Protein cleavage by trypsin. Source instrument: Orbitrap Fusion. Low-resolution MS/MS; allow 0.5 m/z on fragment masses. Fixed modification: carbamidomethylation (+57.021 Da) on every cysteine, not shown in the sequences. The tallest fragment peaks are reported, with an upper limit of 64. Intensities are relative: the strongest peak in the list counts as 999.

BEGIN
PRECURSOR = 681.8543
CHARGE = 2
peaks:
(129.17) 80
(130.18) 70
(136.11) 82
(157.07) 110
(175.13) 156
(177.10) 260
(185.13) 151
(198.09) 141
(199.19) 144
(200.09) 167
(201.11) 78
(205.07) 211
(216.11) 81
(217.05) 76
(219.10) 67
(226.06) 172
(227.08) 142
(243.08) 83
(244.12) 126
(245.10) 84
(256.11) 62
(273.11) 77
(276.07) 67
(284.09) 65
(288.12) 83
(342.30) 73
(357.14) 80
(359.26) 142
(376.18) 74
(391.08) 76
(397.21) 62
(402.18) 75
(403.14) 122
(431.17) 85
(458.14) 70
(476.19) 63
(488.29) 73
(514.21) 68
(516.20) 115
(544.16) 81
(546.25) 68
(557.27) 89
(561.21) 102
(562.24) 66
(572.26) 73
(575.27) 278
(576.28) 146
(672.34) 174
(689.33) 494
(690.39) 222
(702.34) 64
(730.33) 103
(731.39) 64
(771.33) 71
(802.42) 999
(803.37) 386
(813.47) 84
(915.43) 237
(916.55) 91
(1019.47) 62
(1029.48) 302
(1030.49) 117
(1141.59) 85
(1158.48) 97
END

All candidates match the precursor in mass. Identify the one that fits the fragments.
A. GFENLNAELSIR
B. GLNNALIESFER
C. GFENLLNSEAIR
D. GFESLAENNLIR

Answer: C (GFENLLNSEAIR).

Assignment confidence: 99%
Matched peaks: 175.13: y(1), 288.12: y(2), 359.26: y(3), 488.29: y(4), 575.27: y(5), 689.33: y(6), 802.42: y(7), 915.43: y(8), 1029.48: y(9), 1158.48: y(10), 205.07: b(2), 561.21: b(5), 157.07: y(1)-H2O, 342.30: y(3)-NH3, 557.27: y(5)-H2O, 672.34: y(6)-NH3, 1141.59: y(10)-NH3, 431.17: b(4)-NH3, 544.16: b(5)-NH3, 771.33: b(7)-NH3, 177.10: a(2), 690.39: y(6) iso1, 803.37: y(7) iso1, 916.55: y(8) iso1, 1030.49: y(9) iso1